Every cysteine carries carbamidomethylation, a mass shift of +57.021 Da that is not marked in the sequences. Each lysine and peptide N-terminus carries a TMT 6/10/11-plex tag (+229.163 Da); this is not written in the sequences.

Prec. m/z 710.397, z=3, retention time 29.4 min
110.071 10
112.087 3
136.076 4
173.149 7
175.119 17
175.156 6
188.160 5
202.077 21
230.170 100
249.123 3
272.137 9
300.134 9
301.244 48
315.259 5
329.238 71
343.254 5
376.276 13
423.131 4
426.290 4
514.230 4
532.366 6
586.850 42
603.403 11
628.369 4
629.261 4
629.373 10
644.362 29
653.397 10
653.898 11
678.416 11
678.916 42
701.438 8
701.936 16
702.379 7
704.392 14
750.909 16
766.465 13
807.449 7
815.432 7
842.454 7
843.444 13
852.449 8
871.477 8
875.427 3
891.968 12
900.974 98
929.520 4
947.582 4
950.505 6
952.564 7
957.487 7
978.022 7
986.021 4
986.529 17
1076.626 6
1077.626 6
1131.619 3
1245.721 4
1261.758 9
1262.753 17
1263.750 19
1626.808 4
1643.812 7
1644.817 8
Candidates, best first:
1. VPW[Oxidation]VDDKGEIQVNR (prob. 0.90)
PTMs: oxidation on W3
Share of listed intensity explained: 60%
Bonds covered: 10 of 13
Precursor neutral mass: 2128.169 Da
Stretches of unproven order: V4-D5, G8-E9, V12-N13
Fragment annotation:
immonium R-NH3 112.087
y1 175.119
intact tag 230.170
y2-NH3 272.137
internal PW[Oxidation] 300.134
a1 301.244
b1 329.238
b2 426.290
internal PW[Oxidation]VD 514.230
y8++ 586.850
b3 628.369
y5 629.373
y9++ 644.362
parent-H2O+++ 704.392
b9++ 750.909
b10++ 807.449
y7 815.432
b5 842.454
y12-H2O++ 843.444
y12++ 852.449
b11++ 871.477
y13-H2O++ 891.968
y13++ 900.974
b6 957.487

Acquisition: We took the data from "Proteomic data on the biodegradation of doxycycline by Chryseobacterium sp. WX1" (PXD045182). The sample derives from Chryseobacterium sp. P567. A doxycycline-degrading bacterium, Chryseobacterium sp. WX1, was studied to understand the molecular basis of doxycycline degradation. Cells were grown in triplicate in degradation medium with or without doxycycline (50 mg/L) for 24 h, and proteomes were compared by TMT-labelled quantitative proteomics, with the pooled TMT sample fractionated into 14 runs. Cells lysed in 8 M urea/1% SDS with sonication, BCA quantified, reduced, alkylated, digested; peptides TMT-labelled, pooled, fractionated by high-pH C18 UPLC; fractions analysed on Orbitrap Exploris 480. Experimental condition: strain: WX1; material: cells; time: 24 h; medium: doxycycline degradation medium. Digestion of the proteins employed trypsin. Tandem mass spectra were obtained on Orbitrap Exploris 480 by means of HCD fragmentation.